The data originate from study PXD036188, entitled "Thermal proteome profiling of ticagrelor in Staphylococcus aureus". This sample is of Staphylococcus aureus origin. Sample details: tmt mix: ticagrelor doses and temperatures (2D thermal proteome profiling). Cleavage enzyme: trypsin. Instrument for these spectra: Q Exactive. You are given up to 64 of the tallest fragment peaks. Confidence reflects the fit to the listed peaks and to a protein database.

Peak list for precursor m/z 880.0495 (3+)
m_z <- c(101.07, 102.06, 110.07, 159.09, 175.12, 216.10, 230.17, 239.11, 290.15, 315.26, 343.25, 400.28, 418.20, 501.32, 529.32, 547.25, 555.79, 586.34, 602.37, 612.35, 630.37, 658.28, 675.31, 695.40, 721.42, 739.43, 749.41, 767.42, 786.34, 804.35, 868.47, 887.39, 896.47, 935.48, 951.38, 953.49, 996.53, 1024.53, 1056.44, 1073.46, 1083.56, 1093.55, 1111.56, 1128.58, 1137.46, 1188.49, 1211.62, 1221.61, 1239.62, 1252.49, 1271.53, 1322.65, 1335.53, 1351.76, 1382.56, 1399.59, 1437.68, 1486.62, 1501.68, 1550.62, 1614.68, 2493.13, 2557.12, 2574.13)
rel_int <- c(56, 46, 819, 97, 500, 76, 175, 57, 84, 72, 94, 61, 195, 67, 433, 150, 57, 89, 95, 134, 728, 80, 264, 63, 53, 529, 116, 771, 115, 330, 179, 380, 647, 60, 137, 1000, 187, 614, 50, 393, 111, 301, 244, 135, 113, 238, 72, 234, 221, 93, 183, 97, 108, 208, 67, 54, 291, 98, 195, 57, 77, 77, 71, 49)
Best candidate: [TMT6plex]-IGETHEGASQM[Oxidation]DWM[Oxidation]EQEQDR
Confidence in the match: 0.99
Mods: a TMT 6/10/11-plex tag on the N-terminus, oxidation on M11 and oxidation on M14
Matched intensity: 90%
Bonds covered: 19 of 19
Neutral mass: 2637.127 Da
Order not shown by the fragments: none
Assignments: y1+ (175.12) | y2+ (290.15) | y3+ (418.20) | y4+ (547.25) | y5+ (675.31) | y6+ (804.35) | y7+ (951.38) | y8+ (1137.46) | y9+ (1252.49) | b1+ (343.25) | b2+ (400.28) | b3+ (529.32) | b4+ (630.37) | b5+ (767.42) | b6+ (896.47) | b7+ (953.49) | b8+ (1024.53) | b9+ (1111.56) | b10+ (1239.62) | b12+ (1501.68) | y5-NH3+ (658.28) | y6-H2O+ (786.34) | y7-CH4SO+ (887.39) | y8-CH4SO+ (1073.46) | y9-CH4SO+ (1188.49) | y10-CH4SO+ (1335.53) | y12-CH4SO+ (1550.62) | b4-H2O+ (612.35) | b5-H2O+ (749.41) | b7-H2O+ (935.48) | b9-H2O+ (1093.55) | b10-H2O+ (1221.61) | b11-CH4SO+ (1322.65) | b12-CH4SO+ (1437.68) | a1+ (315.26) | a3+ (501.32) | a4+ (602.37) | a5+ (739.43) | a6+ (868.47) | a8+ (996.53) | a9+ (1083.56) | a10+ (1211.62) | int SQ (216.10) | int TH (239.11) | immonium Q (101.07) | immonium E (102.06) | immonium H (110.07) | immonium W (159.09) | whole tag (230.17)